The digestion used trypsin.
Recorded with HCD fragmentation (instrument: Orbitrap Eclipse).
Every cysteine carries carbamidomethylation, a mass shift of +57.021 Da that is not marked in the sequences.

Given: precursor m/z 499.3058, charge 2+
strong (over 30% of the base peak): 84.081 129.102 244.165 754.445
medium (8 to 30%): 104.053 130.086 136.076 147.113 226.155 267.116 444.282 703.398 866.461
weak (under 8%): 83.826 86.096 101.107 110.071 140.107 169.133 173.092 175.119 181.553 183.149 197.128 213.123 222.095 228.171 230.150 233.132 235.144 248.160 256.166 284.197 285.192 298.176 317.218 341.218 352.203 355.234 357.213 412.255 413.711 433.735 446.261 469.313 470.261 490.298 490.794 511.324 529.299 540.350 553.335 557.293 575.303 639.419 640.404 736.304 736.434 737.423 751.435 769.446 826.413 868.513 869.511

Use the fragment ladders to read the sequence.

Precursor at m/z 499.3058 and 2+, hence neutral mass 996.597 Da.

y series, read from the C-terminus, beginning at water plus a proton (19.018):
y1 147.113: +128.095 = K
y2 244.165: +97.052 = P
y 529.299: +285.134 = tentatively E + R, or V + W, order unknown
y 869.511: +340.212 = residues not identified by this step
Intact peptide (MH+) less the final y ion: 128.09 = K

Start at 1.007 (a proton) and follow the b series from the N-terminus:
b 285.192: +284.185 = tentatively K + R, order unknown
b 469.313: +184.121 = tentatively A + L/I, order unknown
b 540.350: +71.037 = A
b 639.419: +99.069 = V
b 754.445: +115.026 = D
Whole peptide (MH+, less water) minus the last b ion: 225.15 = tentatively K + P, order unknown

b 285.192 plus y 869.511 differs from the neutral mass plus two protons by 156.09 = tentatively R, or G + V, order unknown

Reading, N- to C-terminus: K[156.09 Da][184.121 Da]AVDPK (unresolved stretches are given as masses).

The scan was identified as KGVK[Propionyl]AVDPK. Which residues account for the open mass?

156.09: GV, 156.090 by calculation
184.121: K[Propionyl], 184.121 by calculation
The peptide's calculated mass is 996.597 Da.

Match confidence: very likely
Matched peaks: 147.113 -> y1; 244.165 -> y2; 529.299 -> y5; 357.213 -> y6 2+; 869.511 -> y8; 285.192 -> b3; 469.313 -> b4; 540.350 -> b5; 639.419 -> b6; 754.445 -> b7; 129.102 -> y1-H2O; 130.086 -> y1-NH3; 226.155 -> b4-H2O 2+; 736.434 -> b7-H2O; 737.423 -> b7-NH3; 101.107 -> a1; 490.298 -> precursor-H2O 2+; 490.794 -> precursor-NH3 2+; 228.171 -> int. K[Propionyl]A-CO; 256.166 -> int. K[Propionyl]A; 284.197 -> int. VK[Propionyl]; 341.218 -> int. GVK[Propionyl]; 355.234 -> int. VK[Propionyl]A; 412.255 -> int. GVK[Propionyl]A; 470.261 -> int. K[Propionyl]AVD; 84.081 -> imm K-NH3